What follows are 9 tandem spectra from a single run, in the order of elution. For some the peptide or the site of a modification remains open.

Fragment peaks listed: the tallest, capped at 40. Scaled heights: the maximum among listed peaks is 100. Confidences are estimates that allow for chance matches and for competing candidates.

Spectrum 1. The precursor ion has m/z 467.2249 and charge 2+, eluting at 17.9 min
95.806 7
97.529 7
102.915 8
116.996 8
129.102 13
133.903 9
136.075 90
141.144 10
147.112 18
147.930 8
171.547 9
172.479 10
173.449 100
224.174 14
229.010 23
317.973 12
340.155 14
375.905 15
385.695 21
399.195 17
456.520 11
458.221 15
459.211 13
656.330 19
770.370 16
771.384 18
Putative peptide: YNEKHDK (moderate)
Ions assigned: y1 at 147.112, y3 at 399.195, y5 at 656.330, y6 at 770.370, y6++ at 385.695, y1-H2O at 129.102, prec-H2O++ at 458.221, immonium Y at 136.075

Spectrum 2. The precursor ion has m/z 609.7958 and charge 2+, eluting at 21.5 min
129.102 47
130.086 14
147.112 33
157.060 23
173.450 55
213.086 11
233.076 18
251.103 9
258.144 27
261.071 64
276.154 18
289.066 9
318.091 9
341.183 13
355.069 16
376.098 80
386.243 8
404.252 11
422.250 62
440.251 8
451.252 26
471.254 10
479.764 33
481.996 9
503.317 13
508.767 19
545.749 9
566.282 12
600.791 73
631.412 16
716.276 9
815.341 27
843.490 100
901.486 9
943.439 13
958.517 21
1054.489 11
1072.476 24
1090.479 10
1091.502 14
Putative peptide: unknown

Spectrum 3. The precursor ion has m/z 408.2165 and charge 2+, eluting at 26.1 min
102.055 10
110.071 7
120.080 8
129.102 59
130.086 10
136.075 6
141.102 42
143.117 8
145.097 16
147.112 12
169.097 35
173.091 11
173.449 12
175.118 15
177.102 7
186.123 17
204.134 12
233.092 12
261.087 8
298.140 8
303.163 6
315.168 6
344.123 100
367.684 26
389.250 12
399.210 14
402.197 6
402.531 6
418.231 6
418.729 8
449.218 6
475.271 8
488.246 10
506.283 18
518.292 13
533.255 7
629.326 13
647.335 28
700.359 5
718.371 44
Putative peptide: unassigned

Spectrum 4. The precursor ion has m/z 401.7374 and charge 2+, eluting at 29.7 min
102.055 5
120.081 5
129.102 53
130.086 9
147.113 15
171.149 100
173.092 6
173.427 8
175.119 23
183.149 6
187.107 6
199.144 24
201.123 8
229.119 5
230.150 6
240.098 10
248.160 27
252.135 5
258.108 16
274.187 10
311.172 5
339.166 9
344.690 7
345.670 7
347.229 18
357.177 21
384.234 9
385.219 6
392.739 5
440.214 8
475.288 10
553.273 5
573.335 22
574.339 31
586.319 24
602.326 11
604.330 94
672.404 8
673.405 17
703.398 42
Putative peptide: VVEQVTK (very high)
Ions assigned: y1 at 147.113, y2 at 248.160, y3 at 347.229, y4 at 475.288, y5 at 604.330, y6 at 703.398, b2 at 199.144, y1-H2O at 129.102, y1-NH3 at 130.086, y2-H2O at 230.150, y5-H2O at 586.319, a2 at 171.149, int. VT at 201.123, int. VE at 229.119, int. EQ-H2O at 240.098, int. EQ at 258.108, int. VEQ-H2O at 339.166, int. VEQ at 357.177, immonium E at 102.055

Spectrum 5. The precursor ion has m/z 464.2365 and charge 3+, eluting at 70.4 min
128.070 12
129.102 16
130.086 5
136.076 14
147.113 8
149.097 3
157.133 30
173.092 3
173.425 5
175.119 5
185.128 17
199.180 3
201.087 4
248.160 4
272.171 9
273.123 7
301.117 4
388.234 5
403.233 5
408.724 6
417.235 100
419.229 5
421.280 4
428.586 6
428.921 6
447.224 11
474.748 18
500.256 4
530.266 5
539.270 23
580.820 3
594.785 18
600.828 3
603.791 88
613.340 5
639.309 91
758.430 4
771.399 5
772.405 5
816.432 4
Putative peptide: no peptide assigned

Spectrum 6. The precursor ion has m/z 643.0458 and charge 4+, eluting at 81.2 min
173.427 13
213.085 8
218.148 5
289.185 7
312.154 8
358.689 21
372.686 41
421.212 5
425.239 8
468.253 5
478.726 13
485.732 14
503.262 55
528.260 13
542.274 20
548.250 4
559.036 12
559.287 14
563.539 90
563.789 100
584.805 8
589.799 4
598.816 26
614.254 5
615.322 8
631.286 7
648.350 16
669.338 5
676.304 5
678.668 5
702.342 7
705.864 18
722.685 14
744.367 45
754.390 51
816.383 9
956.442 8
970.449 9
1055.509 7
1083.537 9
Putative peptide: not identified

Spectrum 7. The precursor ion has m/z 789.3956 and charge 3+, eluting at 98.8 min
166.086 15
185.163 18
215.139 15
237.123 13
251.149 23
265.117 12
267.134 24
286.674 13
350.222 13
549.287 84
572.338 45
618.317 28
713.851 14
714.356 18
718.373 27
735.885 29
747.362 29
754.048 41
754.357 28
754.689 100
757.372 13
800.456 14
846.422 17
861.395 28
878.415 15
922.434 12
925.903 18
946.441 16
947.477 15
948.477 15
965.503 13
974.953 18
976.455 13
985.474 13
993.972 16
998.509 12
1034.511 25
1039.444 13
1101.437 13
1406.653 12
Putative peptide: not identified

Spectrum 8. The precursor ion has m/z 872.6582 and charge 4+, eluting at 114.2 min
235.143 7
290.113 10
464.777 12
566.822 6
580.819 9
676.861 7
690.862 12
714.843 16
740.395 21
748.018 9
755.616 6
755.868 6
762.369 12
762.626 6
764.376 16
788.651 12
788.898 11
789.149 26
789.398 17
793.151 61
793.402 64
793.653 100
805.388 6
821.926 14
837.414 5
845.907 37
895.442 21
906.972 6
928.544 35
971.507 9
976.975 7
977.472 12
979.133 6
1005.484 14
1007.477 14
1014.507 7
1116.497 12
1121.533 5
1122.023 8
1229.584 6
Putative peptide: no peptide assigned

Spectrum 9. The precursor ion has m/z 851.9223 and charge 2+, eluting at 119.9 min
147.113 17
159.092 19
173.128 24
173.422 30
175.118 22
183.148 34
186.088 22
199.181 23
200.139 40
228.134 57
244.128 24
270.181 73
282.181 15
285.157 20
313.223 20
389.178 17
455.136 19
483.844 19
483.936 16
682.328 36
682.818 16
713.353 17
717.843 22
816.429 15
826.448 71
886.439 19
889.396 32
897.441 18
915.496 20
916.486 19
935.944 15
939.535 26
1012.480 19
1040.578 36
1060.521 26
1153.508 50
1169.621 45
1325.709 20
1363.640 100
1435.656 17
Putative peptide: not identified

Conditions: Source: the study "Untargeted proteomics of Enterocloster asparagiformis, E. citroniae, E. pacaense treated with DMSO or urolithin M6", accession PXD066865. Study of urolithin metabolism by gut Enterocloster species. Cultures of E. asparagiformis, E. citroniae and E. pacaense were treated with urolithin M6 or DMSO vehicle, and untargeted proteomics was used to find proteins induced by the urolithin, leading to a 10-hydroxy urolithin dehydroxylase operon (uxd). Sample details: material: cell lysate; treatment: vehicle (DMSO); time: 4 h. Protease: trypsin. Instrument for these spectra: Orbitrap Fusion.